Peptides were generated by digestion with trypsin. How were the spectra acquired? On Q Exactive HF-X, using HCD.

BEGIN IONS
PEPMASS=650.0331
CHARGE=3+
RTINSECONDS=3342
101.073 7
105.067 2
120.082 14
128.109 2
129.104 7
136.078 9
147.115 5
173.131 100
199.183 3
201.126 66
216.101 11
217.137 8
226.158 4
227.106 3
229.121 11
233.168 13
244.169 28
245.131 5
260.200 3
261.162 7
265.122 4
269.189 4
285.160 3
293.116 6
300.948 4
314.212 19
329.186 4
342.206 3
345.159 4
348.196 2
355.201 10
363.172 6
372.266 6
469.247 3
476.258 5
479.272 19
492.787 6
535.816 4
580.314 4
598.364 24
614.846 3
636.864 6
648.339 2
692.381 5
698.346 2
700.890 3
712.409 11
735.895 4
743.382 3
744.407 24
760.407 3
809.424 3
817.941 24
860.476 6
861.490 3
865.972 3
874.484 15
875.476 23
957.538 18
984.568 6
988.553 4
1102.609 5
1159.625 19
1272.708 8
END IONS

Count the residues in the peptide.
Residue count: 17.

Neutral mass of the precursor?
Taking the proton mass 1.00728 off the m/z and then multiplying by 3 gives 1947.077 Da.

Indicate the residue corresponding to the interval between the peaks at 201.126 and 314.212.
They sit 113.086 apart, and that matches leucine or isoleucine (L/I) (residue mass 113.084).

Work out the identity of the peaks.
y1 +K	147.115
y2 +P	244.169
y3 +K	372.266
y5 +PE	598.364
y6 +N	712.409
y7 +Y	875.476
y8 +I	988.553
y9 +N	1102.609
y10 +G	1159.625
y10++	580.314
y11 +L	1272.708
y11++	636.864
y12++ +Q	700.890
y13++ +S	744.407
y14++ +F	817.941
y15++ +L	874.484
b2 +SL	201.126
b3 +L	314.212
y1-H2O	129.104
y2-H2O	226.158
y6-NH3++	348.196
y12-NH3++	692.381
y13-NH3++	735.895
y14-NH3++	809.424
y15-NH3++	865.972
a2	173.131
internal SQ	216.101
internal PE	227.106
internal LF-CO	233.168
internal LF	261.162
internal LGN	285.160
internal SQL	329.186
internal FSQ-H2O	345.159
internal PEK	355.201
internal FSQ	363.172
internal NPEK	469.247
internal LFSQ	476.258
imm(Q)	101.073
imm(F)	120.082
imm(Y)	136.078

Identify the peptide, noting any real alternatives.
SLLFSQLGNIYNPEKPK
Conf.: almost certain, 99%

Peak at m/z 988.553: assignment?
At m/z 988.553 the ion is y8, which denotes the last 8 residues (IYNPEKPK), charge 1+.

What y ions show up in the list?
y1, y2, y3, y5, y6, y7, y8, y9, y10, y11, y12, y13, y14 and y15.